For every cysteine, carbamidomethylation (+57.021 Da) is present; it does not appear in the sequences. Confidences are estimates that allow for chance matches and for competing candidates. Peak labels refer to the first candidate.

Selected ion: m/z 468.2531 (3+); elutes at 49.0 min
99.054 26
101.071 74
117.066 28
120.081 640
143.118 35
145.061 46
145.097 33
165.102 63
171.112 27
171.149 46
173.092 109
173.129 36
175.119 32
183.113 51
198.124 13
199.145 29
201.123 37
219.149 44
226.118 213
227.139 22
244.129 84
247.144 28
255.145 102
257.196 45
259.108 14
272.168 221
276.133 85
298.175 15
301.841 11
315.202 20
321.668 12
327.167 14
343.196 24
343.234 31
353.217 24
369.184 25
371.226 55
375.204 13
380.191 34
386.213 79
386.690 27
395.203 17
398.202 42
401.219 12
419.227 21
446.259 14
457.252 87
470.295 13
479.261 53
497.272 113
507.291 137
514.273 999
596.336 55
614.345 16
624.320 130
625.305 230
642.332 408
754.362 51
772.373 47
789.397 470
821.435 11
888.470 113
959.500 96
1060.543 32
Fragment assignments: 514.273 y5 | 120.081 imm. F | 789.397 y7 | 642.332 y6 | 625.305 y6-NH3 | 272.168 y2 | 226.118 b3-H2O | 888.470 y8 | 497.272 b6-H2O | 173.092 internal TA | 255.145 y2-NH3 | 959.500 y9 | 457.252 y4 | 276.133 internal FQ | 244.129 b3 | 386.213 y3 | 101.071 imm. Q | 371.226 internal VVTA | 596.336 b7-H2O | 183.113 internal VT-H2O | 772.373 y7-NH3 | 171.149 internal VV-CO | 145.061 b2 | 219.149 internal VF-CO | 201.123 internal VT | 173.129 internal VT-CO | 143.118 internal AV-CO | 145.097 internal TA-CO | 1060.543 y10 | 175.119 y1 | 199.145 internal VV | 117.066 a2 | 247.144 internal VF | 386.690 y7-NH3 2+ | 171.112 internal AV | 369.184 y3-NH3 | 343.196 b4 | 419.227 internal TAVF | 315.202 a4 | 395.203 y7 2+ | 614.345 b7 | 375.204 internal VFQ | 321.668 y6 2+
Suggested sequence: GSVVTAVFQGANPR 0.99
PTMs: none
Calculated monoisotopic mass: 1401.7365 Da
Precursor error: +0.7 ppm
Explained intensity: 86%
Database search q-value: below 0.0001
Observed mass: 1401.737 Da
Order taken from the database: G1-S2

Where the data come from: Source species: Sordaria macrospora. Proteolytic enzyme: trypsin.